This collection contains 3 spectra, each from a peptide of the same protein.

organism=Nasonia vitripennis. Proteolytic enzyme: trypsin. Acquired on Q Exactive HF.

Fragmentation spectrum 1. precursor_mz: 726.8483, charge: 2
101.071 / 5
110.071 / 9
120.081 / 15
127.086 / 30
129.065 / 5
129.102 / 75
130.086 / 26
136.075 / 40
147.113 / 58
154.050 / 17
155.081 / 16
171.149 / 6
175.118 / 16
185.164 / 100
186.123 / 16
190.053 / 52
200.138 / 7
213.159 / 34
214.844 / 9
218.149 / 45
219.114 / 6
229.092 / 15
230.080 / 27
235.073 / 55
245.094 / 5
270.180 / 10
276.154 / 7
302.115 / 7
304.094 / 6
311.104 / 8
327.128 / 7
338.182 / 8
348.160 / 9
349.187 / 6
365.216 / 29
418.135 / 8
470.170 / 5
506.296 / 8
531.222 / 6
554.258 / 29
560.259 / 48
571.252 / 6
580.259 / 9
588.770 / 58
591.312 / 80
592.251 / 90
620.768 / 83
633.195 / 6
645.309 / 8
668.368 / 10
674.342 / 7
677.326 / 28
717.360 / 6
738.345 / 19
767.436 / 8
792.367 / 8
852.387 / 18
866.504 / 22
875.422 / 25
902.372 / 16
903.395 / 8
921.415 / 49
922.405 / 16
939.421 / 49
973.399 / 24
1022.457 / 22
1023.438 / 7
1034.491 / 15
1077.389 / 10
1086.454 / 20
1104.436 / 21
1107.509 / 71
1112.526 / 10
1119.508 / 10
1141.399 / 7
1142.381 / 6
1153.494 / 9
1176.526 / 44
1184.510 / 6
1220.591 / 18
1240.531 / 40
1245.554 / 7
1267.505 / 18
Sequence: VIGPM(+15.99)SNM(+15.99)PEFAK (99%)
Explained peaks: a(2) at 185.164 | y(10)^2 at 592.251 | y(11)^2 at 620.768 | y(5) at 591.312 | y(1)-H2O at 129.102 | y(1) at 147.113 | y(11)-CH4SO^2 at 588.770 | y(8) at 939.421 | y(8)-H2O at 921.415 | y(10)-CH4SO^2 at 560.259 | y(2) at 218.149 | y(11)-CH4SO at 1176.526 | y(11) at 1240.531 | b(2) at 213.159 | internal GP-CO at 127.086 | y(3) at 365.216 | y(1)-NH3 at 130.086 | y(8)-CH4SO at 875.422 | y(9)-CH4SO at 1022.457 | y(9) at 1086.454 | y(6) at 738.345 | y(7) at 852.387 | internal GP at 155.081 | F immonium at 120.081 | b(3) at 270.180 | y(10)-CH4SO at 1119.508 | internal GPM(+15.99) at 302.115 | y(2)-H2O at 200.138 | internal FA at 219.114 | internal PM(+15.99) at 245.094
Likely co-fragmented peptide: SM(+15.99)LPC(+57.02)QDTPYVK [z=2] - b(2) at 235.073 | b(3) at 348.160 | y(4) at 506.296 | y(9) at 1107.509 | y(10) at 1220.591

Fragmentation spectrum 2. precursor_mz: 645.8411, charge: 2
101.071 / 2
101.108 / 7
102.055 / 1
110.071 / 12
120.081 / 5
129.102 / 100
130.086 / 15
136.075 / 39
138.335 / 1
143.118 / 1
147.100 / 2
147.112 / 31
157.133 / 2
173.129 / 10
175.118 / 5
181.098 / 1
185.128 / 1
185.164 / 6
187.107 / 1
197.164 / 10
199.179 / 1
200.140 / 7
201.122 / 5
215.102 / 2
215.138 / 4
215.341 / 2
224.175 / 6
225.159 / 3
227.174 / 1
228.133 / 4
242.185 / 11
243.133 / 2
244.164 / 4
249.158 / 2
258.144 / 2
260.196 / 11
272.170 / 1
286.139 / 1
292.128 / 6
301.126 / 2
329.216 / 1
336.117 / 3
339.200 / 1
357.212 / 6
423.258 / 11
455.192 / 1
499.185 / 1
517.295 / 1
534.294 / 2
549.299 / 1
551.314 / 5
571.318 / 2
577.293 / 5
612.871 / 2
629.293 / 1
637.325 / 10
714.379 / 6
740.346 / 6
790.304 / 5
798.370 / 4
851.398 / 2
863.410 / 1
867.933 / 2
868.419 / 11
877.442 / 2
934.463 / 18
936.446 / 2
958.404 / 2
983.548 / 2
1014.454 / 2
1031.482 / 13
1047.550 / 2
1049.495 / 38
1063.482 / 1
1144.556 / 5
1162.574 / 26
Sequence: KLDGYYQYLK (99%)
Explained peaks: y(1)-H2O at 129.102 | Y immonium at 136.075 | y(8) at 1049.495 | y(1) at 147.112 | y(9) at 1162.574 | y(7) at 934.463 | y(1)-NH3 at 130.086 | b(8) at 1031.482 | b(7) at 868.419 | y(3) at 423.258 | y(2) at 260.196 | b(2) at 242.185 | parent-NH3^2 at 637.325 | a(1) at 101.108 | y(5) at 714.379 | internal YQ at 292.128 | b(3) at 357.212 | b(2)-H2O at 224.175 | y(4) at 551.314 | b(9) at 1144.556 | b(5) at 577.293 | b(2)-NH3 at 225.159 | internal DGY at 336.117 | b(7)-NH3 at 851.398 | Q immonium at 101.071 | b(8)-NH3 at 1014.454 | y(4)-NH3 at 534.294 | y(6) at 877.442 | internal YYQ at 455.192 | internal LDG at 286.139 | b(3)-H2O at 339.200 | a(5) at 549.299 | a(3) at 329.216

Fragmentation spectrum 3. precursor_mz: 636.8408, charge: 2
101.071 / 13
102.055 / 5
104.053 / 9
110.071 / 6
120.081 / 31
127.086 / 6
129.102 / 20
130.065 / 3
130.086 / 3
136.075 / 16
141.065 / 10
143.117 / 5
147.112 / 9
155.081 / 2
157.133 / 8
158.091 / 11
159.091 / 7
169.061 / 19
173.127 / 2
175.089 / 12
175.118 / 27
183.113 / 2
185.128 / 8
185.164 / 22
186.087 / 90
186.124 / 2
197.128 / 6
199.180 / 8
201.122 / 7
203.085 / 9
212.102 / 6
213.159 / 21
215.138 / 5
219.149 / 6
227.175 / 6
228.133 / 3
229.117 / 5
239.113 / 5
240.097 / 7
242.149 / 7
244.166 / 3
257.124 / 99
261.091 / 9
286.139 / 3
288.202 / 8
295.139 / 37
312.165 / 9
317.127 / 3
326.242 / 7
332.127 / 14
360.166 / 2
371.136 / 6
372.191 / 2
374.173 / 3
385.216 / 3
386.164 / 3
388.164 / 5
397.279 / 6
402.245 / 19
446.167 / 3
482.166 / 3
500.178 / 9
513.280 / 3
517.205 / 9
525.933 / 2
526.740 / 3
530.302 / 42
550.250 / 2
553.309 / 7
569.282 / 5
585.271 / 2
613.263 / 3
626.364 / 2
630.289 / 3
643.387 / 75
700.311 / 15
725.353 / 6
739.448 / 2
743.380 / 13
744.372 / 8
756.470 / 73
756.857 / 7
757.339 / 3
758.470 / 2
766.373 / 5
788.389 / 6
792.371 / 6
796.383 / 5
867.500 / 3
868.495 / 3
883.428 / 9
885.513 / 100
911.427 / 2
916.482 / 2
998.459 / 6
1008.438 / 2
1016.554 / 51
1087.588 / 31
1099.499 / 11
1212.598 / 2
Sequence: ANAMEIIQNIR (99%)
Explained peaks: y(7) at 885.513 | b(3) at 257.124 | b(2) at 186.087 | y(5) at 643.387 | y(6) at 756.470 | y(8) at 1016.554 | y(4) at 530.302 | y(9) at 1087.588 | y(1) at 175.118 | b(2)-NH3 at 169.061 | y(3) at 402.245 | internal AME at 332.127 | b(7) at 743.380 | Q immonium at 101.071 | internal AM-CO at 175.089 | a(2) at 158.091 | b(5) at 517.205 | b(5)-NH3 at 500.178 | internal ME at 261.091 | internal AM at 203.085 | M immonium at 104.053 | internal II-CO at 199.180 | y(2) at 288.202 | b(3)-NH3 at 240.097 | internal IQ at 242.149 | b(4)-NH3 at 371.136 | internal II at 227.175 | E immonium at 102.055 | b(4) at 388.164 | b(3)-H2O at 239.113 | internal NI at 228.133 | y(4)-NH3 at 513.280 | internal NAME at 446.167 | internal MEI at 374.173 | b(6)-NH3 at 613.263 | b(6) at 630.289 | internal NAM at 317.127 | y(3)-NH3 at 385.216 | y(7)-H2O at 867.500 | y(6)-NH3 at 739.448 | a(4) at 360.166 | y(5)-NH3 at 626.364

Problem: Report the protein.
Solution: Membrane metallo-endopeptidase-like 1 (A0A7M7H6E2).

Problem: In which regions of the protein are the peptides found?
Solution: ANAMEIIQNIR (435-445), KLDGYYQYLK (488-497), VIGPMSNMPEFAK (717-729).

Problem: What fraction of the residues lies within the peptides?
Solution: The sequence coverage is 34 of 748 residues, equal to 5%.